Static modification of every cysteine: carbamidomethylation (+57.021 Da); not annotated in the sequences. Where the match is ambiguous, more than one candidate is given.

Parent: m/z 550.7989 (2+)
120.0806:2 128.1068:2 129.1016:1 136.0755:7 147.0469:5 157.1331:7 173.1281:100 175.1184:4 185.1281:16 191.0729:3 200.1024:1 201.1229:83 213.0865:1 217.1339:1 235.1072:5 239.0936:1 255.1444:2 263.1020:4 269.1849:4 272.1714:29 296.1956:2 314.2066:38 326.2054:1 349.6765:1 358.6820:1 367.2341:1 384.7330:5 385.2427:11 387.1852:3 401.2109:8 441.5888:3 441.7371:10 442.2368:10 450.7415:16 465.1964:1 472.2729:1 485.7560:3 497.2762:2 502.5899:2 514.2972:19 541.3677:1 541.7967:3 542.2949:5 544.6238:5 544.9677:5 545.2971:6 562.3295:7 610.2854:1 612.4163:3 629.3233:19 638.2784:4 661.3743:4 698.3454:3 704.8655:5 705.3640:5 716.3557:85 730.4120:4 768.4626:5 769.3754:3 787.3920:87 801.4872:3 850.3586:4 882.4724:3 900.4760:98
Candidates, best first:
1. SILASDLEPR (prob. 99%)
Calculated mass: 1099.5873 Da
Mass error: -3.7 ppm
Bonds covered: 8 of 9
From protein: Protocadherin gamma-B1 (PCDHGB1, Q9Y5G3)
Location: 486-495
Protein's organism: Homo sapiens
Order not shown by the fragments: S1-I2
Fragment ions:
120.0806 2 none
128.1068 2 none
129.1016 1 none
136.0755 7 none
147.0469 5 none
157.1331 7 int(LA-CO)
173.1281 100 a2
175.1184 4 y1
185.1281 16 int(LA)
191.0729 3 none
200.1024 1 none
201.1229 83 b2
213.0865 1 none
217.1339 1 none
235.1072 5 none
239.0936 1 none
255.1444 2 y2-NH3
263.1020 4 none
269.1849 4 none
272.1714 29 y2
296.1956 2 b3-H2O
314.2066 38 b3
326.2054 1 none
349.6765 1 y6-H2O^2+
358.6820 1 y6^2+
367.2341 1 b4-H2O
384.7330 5 none
385.2427 11 b4
387.1852 3 int(LASD)
401.2109 8 y3
441.5888 3 none
441.7371 10 y8-H2O^2+
442.2368 10 y8-H2O^2+ M+1
450.7415 16 y8^2+
465.1964 1 none
472.2729 1 b5
485.7560 3 none
497.2762 2 none
502.5899 2 none
514.2972 19 y4
541.3677 1 none
541.7967 3 prec-H2O^2+
542.2949 5 none
544.6238 5 none
544.9677 5 none
545.2971 6 none
562.3295 7 none
610.2854 1 none
612.4163 3 none
629.3233 19 y5
638.2784 4 none
661.3743 4 none
698.3454 3 y6-H2O
704.8655 5 none
705.3640 5 none
716.3557 85 y6
730.4120 4 none
768.4626 5 none
769.3754 3 y7-H2O
787.3920 87 y7
801.4872 3 none
850.3586 4 none
882.4724 3 y8-H2O
900.4760 98 y8

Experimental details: Sampled organism(s): Homo sapiens. Peptides were fragmented with HCD.